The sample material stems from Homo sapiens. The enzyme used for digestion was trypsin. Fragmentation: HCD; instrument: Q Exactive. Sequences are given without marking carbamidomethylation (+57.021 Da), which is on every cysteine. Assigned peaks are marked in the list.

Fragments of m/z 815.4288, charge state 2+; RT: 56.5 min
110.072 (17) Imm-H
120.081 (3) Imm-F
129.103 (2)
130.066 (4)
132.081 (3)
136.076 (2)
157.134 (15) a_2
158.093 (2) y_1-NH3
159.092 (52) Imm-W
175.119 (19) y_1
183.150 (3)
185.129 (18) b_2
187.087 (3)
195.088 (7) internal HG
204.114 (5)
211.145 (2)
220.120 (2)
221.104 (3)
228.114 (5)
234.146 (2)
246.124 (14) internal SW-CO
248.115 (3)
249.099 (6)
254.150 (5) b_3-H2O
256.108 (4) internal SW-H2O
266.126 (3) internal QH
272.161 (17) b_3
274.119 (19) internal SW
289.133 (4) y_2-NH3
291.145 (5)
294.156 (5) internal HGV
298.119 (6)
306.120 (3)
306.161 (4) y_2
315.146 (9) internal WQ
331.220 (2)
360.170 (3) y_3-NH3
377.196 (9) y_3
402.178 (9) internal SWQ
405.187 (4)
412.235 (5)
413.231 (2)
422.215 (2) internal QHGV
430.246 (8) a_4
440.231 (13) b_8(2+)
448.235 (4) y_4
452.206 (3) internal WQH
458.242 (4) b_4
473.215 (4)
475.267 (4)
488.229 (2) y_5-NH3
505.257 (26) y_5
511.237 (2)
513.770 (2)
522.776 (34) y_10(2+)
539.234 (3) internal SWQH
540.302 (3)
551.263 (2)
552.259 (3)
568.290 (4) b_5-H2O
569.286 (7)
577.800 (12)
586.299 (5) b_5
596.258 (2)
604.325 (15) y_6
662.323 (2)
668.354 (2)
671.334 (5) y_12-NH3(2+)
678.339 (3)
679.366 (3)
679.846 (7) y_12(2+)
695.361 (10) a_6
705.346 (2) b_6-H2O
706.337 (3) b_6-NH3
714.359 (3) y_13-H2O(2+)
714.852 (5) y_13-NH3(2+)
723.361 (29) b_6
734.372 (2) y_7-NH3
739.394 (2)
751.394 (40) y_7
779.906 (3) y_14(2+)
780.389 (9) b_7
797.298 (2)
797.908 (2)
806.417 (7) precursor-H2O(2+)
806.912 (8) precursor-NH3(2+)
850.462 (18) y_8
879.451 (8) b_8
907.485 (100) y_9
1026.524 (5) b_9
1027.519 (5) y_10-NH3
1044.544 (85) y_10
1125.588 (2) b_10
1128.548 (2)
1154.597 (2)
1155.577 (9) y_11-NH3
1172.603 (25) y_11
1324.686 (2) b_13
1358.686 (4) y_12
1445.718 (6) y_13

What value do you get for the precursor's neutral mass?
In daltons, 1628.843, from (m/z − 1.00728) × 2.

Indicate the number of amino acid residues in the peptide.
The peptide has 15 residues.

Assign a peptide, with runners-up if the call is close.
{"ALSWQHGVFVGAAMR": 0.90}